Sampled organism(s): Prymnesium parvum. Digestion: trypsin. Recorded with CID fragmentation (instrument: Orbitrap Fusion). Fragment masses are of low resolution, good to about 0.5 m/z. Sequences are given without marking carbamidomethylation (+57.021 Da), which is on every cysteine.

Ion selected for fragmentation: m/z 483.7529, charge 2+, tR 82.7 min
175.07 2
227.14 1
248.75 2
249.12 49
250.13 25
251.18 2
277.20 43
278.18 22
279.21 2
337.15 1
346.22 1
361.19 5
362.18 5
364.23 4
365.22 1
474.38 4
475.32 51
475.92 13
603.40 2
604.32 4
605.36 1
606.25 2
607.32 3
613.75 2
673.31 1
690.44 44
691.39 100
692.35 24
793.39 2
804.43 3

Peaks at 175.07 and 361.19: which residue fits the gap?
The peaks are 186.12 apart, matching tryptophan (W) with residue mass 186.08.

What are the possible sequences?
YLSELWR, 0.99

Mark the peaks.
249.12: a2 | 690.44: y5 | 277.20: b2 | 361.19: y2 | 474.38: y3 | 364.23: b3 | 175.07: y1 | 603.40: y4 | 365.22: b3 isotope | 346.22: b3-H2O